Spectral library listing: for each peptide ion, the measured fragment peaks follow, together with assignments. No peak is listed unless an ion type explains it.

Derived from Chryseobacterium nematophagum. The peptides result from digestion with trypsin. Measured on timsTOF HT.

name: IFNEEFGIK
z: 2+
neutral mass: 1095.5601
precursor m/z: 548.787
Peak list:
233.1667  82 "a2"
373.1369  67 "internal NEE"
464.2846  127 "y4"
520.2061  33 "internal FNEE"
575.3242  26 "y5-H2O"
593.3300  205 "y5"
722.3694  210 "y6"
836.4168  999 "y7"
837.3809  38 "b7"
983.4866  657 "y8"
Conf.: 0.99

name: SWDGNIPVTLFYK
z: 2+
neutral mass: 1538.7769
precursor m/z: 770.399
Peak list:
274.1184  44 "b2"
310.1801  31 "y2"
389.1471  60 "b3"
457.2481  96 "y3"
532.2199  30 "a5"
542.2039  35 "b5-H2O"
543.1863  128 "b5-NH3"
560.2141  88 "b5"
570.3312  69 "y4"
645.3018  86 "a6"
655.2891  39 "b6-H2O"
656.2651  80 "b6-NH3"
671.3771  88 "y5"
673.2945  159 "b6"
721.3950  41 "internal PVTLFY"
867.4987  999 "y7"
980.5857  119 "y8"
1094.6344  35 "y9"
1151.6509  105 "y10"
1266.6791  188 "y11"
1435.7419  55 "y12-NH3"
Conf.: 0.99

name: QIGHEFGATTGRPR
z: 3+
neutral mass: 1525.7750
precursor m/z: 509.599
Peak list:
324.1288  29 "internal GHE"
411.2475  13 "y3-NH3"
419.2013  36 "b4-NH3"
468.2642  54 "y4-NH3"
547.2606  20 "b5-H2O"
548.2479  47 "b5-NH3"
569.3163  51 "y5-NH3"
586.3436  31 "y5"
634.3185  57 "y12-H2O++"
670.3594  31 "y6-NH3"
687.3848  12 "y6"
695.3186  13 "b6-NH3"
752.3384  41 "b7-NH3"
758.4264  33 "y7"
798.4179  39 "y8-NH3"
815.4501  125 "y8"
945.4924  41 "y9-NH3"
962.5193  313 "y9"
1073.5448  61 "y10-H2O"
1074.5304  27 "y10-NH3"
1091.5625  418 "y10"
1228.6221  267 "y11"
1267.6206  86 "y12-H2O"
1285.6414  999 "y12"
1398.7321  79 "y13"
1526.7799  17 "precursor"
Conf.: 0.99

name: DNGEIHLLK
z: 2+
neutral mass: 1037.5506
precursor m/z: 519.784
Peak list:
364.2362  394 "internal IHL"
373.2818  138 "y3"
437.2123  355 "internal GEIH"
493.2765  91 "internal EIHL"
510.3408  353 "y4"
511.2689  178 "precursor-NH3++"
623.4260  903 "y5"
649.2566  258 "b6-NH3"
666.2853  258 "b6"
762.3368  203 "b7-NH3"
791.4725  146 "y7-H2O"
809.4886  999 "y7"
1038.5575  533 "precursor"
Conf.: 0.99

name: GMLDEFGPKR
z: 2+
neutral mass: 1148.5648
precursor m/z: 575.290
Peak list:
367.2041  58 "y6++"
400.2706  115 "y3"
417.1812  54 "b4"
457.2879  331 "y4"
604.3579  594 "y5"
715.3992  45 "y6-H2O"
716.3745  57 "y6-NH3"
733.4024  604 "y6"
830.4230  44 "y7-H2O"
848.4327  725 "y7"
961.5109  853 "y8"
1092.5503  188 "y9"
1149.5737  999 "precursor"
Conf.: 0.99